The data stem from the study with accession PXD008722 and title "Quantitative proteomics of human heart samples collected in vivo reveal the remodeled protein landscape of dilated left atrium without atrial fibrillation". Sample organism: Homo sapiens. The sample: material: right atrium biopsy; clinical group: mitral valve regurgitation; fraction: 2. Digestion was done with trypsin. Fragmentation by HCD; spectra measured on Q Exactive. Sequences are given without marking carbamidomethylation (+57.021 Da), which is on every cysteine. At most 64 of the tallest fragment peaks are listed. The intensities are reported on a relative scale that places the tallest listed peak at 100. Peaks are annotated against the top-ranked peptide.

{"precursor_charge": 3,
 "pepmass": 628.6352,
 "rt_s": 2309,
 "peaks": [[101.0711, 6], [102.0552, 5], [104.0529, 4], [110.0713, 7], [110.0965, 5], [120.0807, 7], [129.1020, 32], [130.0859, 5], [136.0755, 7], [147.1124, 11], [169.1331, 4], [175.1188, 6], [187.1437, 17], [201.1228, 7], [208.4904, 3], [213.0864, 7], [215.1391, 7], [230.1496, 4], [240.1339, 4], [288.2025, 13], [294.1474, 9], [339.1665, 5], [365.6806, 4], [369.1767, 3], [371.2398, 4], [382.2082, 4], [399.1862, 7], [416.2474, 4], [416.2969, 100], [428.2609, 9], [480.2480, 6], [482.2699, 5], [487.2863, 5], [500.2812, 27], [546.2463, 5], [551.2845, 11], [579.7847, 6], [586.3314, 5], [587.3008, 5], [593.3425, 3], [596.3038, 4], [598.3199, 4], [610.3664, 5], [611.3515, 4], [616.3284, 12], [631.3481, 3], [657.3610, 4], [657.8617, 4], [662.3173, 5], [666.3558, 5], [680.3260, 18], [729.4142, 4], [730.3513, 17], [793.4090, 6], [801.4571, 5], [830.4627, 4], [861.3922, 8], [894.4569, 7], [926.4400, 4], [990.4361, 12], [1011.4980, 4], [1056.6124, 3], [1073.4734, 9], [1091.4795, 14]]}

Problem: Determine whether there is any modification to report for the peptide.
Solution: Yes. Modification entry: oxidation on M5 and oxidation on M15.

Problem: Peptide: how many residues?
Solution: It contains 16 residues.

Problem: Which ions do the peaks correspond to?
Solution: 147.1124 = y1 +K, 294.1474 = y2 +M(+15.99), 480.2480 = y4 +SV, 551.2845 = y5 +A, 680.3260 = y6 +E, 793.4090 = y7 +I, 894.4569 = y8 +T, 215.1391 = b2 +TI, 371.2398 = b3 +R, 730.3513 = b6 +PM(+15.99)D, 365.6806 = b6(2+), 861.3922 = b7 +M, 990.4361 = b8 +E, 1091.4795 = b9 +T, 546.2463 = b9(2+), 129.1020 = y1-18, 130.0859 = y1-17, 230.1496 = y2-64, 416.2474 = y4-64, 487.2863 = y5-64, 616.3284 = y6-64, 662.3173 = y6-18, 729.4142 = y7-64, 830.4627 = y8-64, 666.3558 = b6-64, 926.4400 = b8-64, 1073.4734 = b9-18, 187.1437 = a2, 102.0552 = imm. E, 104.0529 = imm. M

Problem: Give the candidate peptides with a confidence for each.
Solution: TIRPM(+15.99)DMETIEASVM(+15.99)K
Assignment confidence: 99%

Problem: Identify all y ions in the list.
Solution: y1, y2, y4, y5, y6, y7 and y8.

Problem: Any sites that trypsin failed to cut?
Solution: No missed sites.

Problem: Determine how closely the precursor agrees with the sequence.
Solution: Taking 628.6352 as the calculated m/z, the error equals 0.0 ppm.

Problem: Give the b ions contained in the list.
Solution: b2, b3, b6, b7, b8 and b9.